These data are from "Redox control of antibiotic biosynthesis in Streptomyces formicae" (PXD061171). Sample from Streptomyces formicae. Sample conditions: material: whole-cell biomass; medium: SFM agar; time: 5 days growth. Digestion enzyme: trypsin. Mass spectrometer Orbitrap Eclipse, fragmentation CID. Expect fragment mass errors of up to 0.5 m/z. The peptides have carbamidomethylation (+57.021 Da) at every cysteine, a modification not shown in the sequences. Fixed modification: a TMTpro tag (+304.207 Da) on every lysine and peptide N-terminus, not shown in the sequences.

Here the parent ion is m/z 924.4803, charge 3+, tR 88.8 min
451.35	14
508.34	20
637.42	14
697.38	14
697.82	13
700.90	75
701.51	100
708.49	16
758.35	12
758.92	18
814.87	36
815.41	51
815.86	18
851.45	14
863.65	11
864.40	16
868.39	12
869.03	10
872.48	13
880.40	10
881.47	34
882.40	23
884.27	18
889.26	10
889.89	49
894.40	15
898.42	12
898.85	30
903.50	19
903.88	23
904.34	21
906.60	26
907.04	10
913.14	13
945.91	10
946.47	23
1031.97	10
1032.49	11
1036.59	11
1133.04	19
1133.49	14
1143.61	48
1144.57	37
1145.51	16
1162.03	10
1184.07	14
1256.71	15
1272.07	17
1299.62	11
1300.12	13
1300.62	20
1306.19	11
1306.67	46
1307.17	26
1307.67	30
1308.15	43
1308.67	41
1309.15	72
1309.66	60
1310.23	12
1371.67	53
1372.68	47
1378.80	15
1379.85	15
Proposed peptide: TTTGTDFDLDASAILTNAEGK and a sodium ion in place of a proton (+21.982 Da), position not fixed by the fragments (prob. 0.90)
Source protein: Tellurium resistance protein TerD (KY5_2444c, A0A291Q782) | Protein positions: 33-53
Fragment annotation: y1 (451.35), y2 (508.34), y3 (637.42), y4 (708.49), y7 (1036.59), y11 (1378.80), y12++ (758.35), y13++ (815.41), y14++ (872.48), y15++ (946.47), y20++ (1184.07), b6 (881.47), b8 (1143.61), b9 (1256.71), b10++ (697.38), b14++ (868.39), b17++ (1032.49), y19++ or b19++ (1133.04), b6 isotope (882.40), b8 isotope (1144.57), y11 isotope (1379.85)